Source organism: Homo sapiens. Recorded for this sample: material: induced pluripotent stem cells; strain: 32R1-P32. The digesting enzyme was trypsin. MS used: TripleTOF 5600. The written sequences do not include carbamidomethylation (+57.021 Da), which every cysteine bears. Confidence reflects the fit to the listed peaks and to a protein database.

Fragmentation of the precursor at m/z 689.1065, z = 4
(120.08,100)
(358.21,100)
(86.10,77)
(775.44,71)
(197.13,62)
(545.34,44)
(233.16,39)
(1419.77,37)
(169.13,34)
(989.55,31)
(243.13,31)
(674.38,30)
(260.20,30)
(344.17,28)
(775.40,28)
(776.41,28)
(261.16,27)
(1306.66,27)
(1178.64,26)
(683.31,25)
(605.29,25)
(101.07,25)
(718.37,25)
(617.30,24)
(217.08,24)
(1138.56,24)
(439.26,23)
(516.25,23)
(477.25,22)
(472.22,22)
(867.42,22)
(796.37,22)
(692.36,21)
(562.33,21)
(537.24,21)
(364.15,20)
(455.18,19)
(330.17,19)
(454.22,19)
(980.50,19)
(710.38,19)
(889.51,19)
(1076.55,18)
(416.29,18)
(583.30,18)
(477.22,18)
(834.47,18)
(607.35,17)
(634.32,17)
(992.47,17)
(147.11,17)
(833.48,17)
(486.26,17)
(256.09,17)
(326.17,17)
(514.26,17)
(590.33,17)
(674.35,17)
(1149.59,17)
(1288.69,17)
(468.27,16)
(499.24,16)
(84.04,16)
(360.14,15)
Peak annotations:
mz,ion
147.11,y1 +K
260.20,y2 +I
416.29,y4 +GV
545.34,y5 +E
674.38,y6 +E
775.44,y7 +T
989.55,y9 +TL
1306.66,y12 +ETS
1419.77,y13 +I
710.38,y13²⁺
261.16,b2 +IF
590.33,b5 +TDL
718.37,b6 +Q
1138.56,b10
486.26,y9-H2O²⁺
1288.69,y12-H2O
233.16,a2
330.17,int(TDL)
439.26,int(PVIE)
86.10,L/I immonium
101.07,Q immonium
120.08,F immonium
Interpretation: IFTDLQSEGFPVIETSTLTEEGVIK
Conf.: strong
Modified residues: none
Formula: C124H197N27O43
Mass error: -3.3 ppm
Matched intensity: 42%
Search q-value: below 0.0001
Source protein: GTP-binding protein 4 (GTPBP4, Q9BZE4)
Residues: 306-330
Taxon: Homo sapiens
Neutral mass: 2752.397 Da